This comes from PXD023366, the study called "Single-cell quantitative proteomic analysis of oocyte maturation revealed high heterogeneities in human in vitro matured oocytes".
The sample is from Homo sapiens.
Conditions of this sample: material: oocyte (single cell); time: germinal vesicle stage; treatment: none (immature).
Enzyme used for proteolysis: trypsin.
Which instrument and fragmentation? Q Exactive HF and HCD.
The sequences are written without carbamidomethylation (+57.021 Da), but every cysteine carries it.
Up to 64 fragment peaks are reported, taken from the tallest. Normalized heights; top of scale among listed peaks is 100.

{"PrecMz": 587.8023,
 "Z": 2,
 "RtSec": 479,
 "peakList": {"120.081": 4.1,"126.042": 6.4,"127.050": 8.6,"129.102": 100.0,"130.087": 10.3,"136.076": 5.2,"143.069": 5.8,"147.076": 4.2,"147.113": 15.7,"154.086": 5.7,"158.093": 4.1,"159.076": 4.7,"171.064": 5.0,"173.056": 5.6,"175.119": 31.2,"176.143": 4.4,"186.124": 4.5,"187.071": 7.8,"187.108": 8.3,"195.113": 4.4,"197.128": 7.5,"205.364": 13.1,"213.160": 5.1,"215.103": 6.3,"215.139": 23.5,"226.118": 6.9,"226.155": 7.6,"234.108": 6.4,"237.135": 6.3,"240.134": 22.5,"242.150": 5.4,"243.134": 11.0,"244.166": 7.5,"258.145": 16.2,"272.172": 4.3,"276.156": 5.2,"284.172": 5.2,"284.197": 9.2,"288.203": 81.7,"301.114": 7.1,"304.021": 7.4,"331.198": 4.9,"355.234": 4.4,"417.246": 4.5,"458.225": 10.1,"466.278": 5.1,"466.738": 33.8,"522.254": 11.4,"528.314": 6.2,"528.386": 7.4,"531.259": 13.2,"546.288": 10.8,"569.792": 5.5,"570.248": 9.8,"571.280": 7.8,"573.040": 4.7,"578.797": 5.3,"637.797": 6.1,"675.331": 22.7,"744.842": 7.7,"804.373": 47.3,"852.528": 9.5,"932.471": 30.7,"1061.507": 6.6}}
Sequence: LEKEEEEIR
Reliability: 99%
Elemental formula: C49H83N13O20
Monoisotopic mass: 1173.5877 Da
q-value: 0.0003
Protein: Nucleoplasmin-2 (NPM2, Q86SE8)
Position in protein: 181-189
Neutral mass: 1173.590 Da
Order not shown by the fragments: none
Fragment assignments: y1-NH3 = 158.093; y1 = 175.119; a2 = 215.139; internal-EK-H2O = 240.134; b2 = 243.134; internal-EK = 258.145; y2 = 288.203; y3 = 417.246; y7-NH3++ = 458.225; y7++ = 466.738; y8-H2O++ = 522.254; y8++ = 531.259; y4 = 546.288; prec-H2O++ = 578.797; y5 = 675.331; y6 = 804.373; y7 = 932.471; y8 = 1061.507